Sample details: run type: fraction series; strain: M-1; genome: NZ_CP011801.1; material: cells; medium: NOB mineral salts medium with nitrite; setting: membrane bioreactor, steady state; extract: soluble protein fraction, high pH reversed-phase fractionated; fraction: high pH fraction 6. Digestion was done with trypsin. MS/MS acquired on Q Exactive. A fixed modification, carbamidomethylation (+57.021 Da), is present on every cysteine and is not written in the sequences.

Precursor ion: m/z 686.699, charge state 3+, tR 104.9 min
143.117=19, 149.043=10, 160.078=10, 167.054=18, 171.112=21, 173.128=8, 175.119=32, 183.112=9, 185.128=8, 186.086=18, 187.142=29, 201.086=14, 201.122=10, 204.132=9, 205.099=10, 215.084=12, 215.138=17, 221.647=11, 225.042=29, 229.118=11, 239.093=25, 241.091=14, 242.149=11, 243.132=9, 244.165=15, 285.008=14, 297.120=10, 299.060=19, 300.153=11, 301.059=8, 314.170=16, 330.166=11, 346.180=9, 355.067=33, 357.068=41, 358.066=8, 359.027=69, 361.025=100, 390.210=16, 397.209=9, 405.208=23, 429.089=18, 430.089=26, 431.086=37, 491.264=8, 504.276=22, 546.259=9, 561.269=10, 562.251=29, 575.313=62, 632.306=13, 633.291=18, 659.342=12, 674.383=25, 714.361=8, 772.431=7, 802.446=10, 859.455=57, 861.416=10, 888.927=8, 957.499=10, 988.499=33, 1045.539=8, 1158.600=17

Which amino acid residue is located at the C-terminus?
R = arginine.

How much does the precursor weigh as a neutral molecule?
Using (m/z − 1.00728) × 3, the mass is 2057.075 Da.

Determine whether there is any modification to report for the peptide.
No reportable modification.

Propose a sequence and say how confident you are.
MTLAELLQGLEGQVAVTER
Certainty: near certain, 99%
Other candidates: nothing close

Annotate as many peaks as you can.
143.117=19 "unassigned", 149.043=10 "unassigned", 160.078=10 "unassigned", 167.054=18 "unassigned", 171.112=21 "unassigned", 173.128=8 "unassigned", 175.119=32 "y1", 183.112=9 "unassigned", 185.128=8 "unassigned", 186.086=18 "unassigned", 187.142=29 "unassigned", 201.086=14 "unassigned", 201.122=10 "unassigned", 204.132=9 "unassigned", 205.099=10 "a2", 215.084=12 "b2-H2O", 215.138=17 "unassigned", 221.647=11 "unassigned", 225.042=29 "unassigned", 229.118=11 "unassigned", 239.093=25 "unassigned", 241.091=14 "unassigned", 242.149=11 "unassigned", 243.132=9 "unassigned", 244.165=15 "unassigned", 285.008=14 "unassigned", 297.120=10 "unassigned", 299.060=19 "unassigned", 300.153=11 "internal GLE", 301.059=8 "unassigned", 314.170=16 "internal LAE", 330.166=11 "internal VTE", 346.180=9 "b3", 355.067=33 "unassigned", 357.068=41 "unassigned", 358.066=8 "unassigned", 359.027=69 "unassigned", 361.025=100 "unassigned", 390.210=16 "unassigned", 397.209=9 "unassigned", 405.208=23 "y3", 429.089=18 "unassigned", 430.089=26 "unassigned", 431.086=37 "unassigned", 491.264=8 "unassigned", 504.276=22 "y4", 546.259=9 "b5", 561.269=10 "unassigned", 562.251=29 "unassigned", 575.313=62 "y5", 632.306=13 "unassigned", 633.291=18 "unassigned", 659.342=12 "b6", 674.383=25 "y6", 714.361=8 "unassigned", 772.431=7 "b7", 802.446=10 "y7", 859.455=57 "y8", 861.416=10 "unassigned", 888.927=8 "unassigned", 957.499=10 "b9", 988.499=33 "y9", 1045.539=8 "unassigned", 1158.600=17 "y11"

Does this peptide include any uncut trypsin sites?
None were missed.

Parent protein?
UDP-N-acetylmuramoyl-L-alanyl-D-glutamate--2,6-diaminopimelate ligase (murE, A0A0K2G7X0), residues 1 to 19.

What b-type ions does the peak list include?
b3, b5, b6, b7 and b9.

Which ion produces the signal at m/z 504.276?
mz=504.276; ion=y4; description=the last 4 residues (VTER), charge 1+